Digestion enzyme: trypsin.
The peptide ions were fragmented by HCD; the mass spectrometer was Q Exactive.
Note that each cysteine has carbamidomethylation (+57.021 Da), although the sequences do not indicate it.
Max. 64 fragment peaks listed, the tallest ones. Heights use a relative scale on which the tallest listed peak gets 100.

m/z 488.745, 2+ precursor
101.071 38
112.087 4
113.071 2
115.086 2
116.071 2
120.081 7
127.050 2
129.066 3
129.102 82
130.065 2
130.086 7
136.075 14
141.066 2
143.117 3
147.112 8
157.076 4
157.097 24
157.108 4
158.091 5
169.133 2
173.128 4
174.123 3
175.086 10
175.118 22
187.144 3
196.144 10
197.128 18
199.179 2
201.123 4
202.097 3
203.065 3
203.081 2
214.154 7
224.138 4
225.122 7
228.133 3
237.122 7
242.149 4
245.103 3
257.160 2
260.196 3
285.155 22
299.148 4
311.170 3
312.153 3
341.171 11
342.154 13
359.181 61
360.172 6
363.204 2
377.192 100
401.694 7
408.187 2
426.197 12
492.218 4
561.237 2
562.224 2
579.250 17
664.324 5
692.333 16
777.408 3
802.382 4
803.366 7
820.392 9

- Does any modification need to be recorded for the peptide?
  Affirmative: oxidation on W7.

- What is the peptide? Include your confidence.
  1. GVQLSDW(ox)R, fairly confident, 90%

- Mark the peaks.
  immonium Q = 101.071 | immonium R-NH3 = 112.087 | a2 = 129.102 | b2 = 157.097 | y1-H2O = 157.108 | y1-NH3 = 158.091 | int(LS-CO) = 173.128 | y1 = 175.118 | int(LS) = 201.123 | int(SD) = 203.065 | int(QL-CO) = 214.154 | int(VQ) = 228.133 | int(QL) = 242.149 | a3 = 257.160 | b3 = 285.155 | y2-H2O = 359.181 | y2 = 377.192 | y6-H2O(2+) = 401.694 | y3 = 492.218 | y4-H2O = 561.237 | y4-NH3 = 562.224 | y4 = 579.250 | y5 = 692.333 | y6-NH3 = 803.366 | y6 = 820.392

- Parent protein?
  Mucin-5B (MUC5B, Q9HC84, Homo sapiens), residues 677 to 684.

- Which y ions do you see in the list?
  y1, y2, y3, y4, y5 and y6.